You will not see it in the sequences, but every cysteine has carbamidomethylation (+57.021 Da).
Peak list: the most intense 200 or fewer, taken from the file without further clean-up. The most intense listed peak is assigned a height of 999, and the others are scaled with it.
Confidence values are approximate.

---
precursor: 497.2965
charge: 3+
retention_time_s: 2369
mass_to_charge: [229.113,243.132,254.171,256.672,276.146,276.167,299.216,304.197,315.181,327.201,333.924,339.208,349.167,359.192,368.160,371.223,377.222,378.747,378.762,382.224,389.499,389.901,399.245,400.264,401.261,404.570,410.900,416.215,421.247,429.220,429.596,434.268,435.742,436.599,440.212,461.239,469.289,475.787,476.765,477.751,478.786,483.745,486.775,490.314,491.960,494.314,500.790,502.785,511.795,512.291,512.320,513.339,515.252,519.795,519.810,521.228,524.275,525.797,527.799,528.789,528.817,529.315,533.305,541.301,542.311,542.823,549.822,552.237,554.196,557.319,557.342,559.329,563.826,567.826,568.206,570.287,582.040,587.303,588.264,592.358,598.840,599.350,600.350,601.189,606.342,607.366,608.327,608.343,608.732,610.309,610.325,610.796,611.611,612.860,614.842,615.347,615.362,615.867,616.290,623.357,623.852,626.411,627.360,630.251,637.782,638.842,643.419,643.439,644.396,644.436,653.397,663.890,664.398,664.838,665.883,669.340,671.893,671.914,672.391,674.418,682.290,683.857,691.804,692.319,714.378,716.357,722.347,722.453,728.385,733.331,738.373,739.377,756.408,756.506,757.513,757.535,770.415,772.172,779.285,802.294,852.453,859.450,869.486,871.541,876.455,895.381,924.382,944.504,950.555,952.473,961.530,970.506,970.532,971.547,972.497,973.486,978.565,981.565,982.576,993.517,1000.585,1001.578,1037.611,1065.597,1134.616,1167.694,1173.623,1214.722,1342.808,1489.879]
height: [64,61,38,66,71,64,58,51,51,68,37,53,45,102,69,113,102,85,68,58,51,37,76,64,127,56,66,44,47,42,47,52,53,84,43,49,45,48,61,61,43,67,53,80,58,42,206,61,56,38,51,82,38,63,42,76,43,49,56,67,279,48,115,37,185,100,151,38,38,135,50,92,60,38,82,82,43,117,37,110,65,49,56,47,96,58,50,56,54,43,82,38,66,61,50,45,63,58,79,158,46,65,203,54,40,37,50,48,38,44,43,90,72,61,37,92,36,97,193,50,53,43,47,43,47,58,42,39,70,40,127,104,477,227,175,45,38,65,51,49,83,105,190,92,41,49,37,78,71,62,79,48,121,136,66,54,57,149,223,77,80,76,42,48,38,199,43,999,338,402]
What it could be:
- FKTIEDLRNKII: toss-up, 50%
- FKTIEDLRNKIL: toss-up, 50%
Leucine and isoleucine cannot be told apart here.
Precursor neutral mass: 1488.868 Da
Peak identities for the leading candidate: y10 1214.722, precursor 1489.879, y11 1342.808, y6 756.506, y8-H2O 982.576, y8²⁺ 500.790, y6 13C 757.513, b10²⁺ 623.357, b3 377.222, y11²⁺ 671.914, y7 871.541, b4 490.314, y8 1000.585, y6²⁺ 378.762, y5-NH3 626.411, b2 276.167, b6-H2O 716.357, y9²⁺ 557.342, b10-NH3²⁺ 614.842, y5 643.419, y10-NH3²⁺ 599.350, b10-NH3²⁺ 13C 615.347

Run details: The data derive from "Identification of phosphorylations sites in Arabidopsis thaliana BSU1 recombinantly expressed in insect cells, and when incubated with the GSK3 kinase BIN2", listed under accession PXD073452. Organism(s): Arabidopsis thaliana. The protein sample was treated with chymotrypsin for digestion.